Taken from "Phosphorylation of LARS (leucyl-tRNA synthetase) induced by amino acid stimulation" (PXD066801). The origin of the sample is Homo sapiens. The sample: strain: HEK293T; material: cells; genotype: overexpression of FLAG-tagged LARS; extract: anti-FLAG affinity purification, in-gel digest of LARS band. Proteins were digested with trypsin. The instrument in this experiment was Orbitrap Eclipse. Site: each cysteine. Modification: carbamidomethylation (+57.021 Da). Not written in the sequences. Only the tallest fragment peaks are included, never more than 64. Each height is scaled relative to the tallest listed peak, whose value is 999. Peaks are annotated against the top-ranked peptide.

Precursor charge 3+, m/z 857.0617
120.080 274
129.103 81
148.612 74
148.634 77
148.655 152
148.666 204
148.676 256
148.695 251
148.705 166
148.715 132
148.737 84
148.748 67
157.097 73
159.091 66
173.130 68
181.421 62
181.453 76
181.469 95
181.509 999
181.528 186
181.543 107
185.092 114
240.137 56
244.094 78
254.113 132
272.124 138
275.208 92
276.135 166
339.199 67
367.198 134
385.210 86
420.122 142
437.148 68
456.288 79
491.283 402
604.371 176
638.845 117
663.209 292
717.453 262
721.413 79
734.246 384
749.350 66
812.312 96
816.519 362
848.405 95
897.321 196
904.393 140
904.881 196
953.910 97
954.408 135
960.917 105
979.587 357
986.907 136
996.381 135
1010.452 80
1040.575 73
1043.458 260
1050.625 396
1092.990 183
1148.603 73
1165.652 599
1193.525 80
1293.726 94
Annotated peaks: {"y7+": 904.393, "y17++": 986.907, "y18++ +L": 1043.458, "y19++ +V": 1092.990, "b2+ +SP": 185.092, "b3+ +S": 272.124, "b4+ +I": 385.210, "b3-H2O+": 254.113, "b4-H2O+": 367.198, "b22-H2O++": 1193.525, "a2+": 157.097, "Imm-F": 120.080}
Top candidate: SPSIVLADADMEHAVEQCHEALF
Confidence in the match: highly likely
Modifications: only the fixed ones | Formula: C110H169N29O38S2 | Calculated mass: 2568.1625 Da | Share of listed intensity explained: 17% | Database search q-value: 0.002 | Source protein: Aldehyde dehydrogenase X, mitochondrial (ALDH1B1, P30837) | Position in protein: 290-312 | Observed mass: 2568.163 Da | Cleavage: one end was not made by the enzyme | Order taken from the database: S1-P2, A7-E16, Q17-F23